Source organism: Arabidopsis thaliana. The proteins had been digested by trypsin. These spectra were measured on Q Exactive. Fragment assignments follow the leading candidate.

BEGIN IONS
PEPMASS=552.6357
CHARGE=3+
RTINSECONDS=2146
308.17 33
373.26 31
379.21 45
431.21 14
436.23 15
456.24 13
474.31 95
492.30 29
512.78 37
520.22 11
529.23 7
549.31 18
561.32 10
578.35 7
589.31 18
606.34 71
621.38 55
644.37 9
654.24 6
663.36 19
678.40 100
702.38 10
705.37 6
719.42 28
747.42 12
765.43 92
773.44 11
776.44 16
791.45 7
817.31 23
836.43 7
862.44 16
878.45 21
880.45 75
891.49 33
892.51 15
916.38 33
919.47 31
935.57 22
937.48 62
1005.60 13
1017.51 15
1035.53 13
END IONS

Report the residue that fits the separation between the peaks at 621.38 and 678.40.
Peak-to-peak difference 57.02; matches glycine (G), residue mass 57.02.

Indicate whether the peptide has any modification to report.
No, there is none to report.

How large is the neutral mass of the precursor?
1654.885 Da, found by subtracting 1.00728 from the m/z and multiplying the difference by 3.

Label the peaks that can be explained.
373.26 y3+ +VVR, 474.31 y4+ +T, 621.38 y5+ +F, 678.40 y6+ +G, 765.43 y7+ +S, 880.45 y8+ +D, 937.48 y9+ +G, 308.17 b3+ +GLH, 379.21 b4+ +A, 492.30 b5+ +I, 606.34 b6+ +N, 719.42 b7+ +L, 776.44 b8+ +G, 891.49 b9+ +D, 1035.53 b11+ +SG, 747.42 y7-H2O+, 862.44 y8-H2O+, 919.47 y9-H2O+, 589.31 b6-NH3+, 1017.51 b11-H2O+, 578.35 a6+, 436.23 int HAIN

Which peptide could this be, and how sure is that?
{"GLHAINLGDSGFTVVR": "99%"}

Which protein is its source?
Probable protein phosphatase 2C 80 (At5g66720, Q9LVQ8), residues 270 to 285.

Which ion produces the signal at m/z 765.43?
You are looking at y7+ at m/z 765.43, which corresponds to the last 7 residues (SGFTVVR), charge 1+.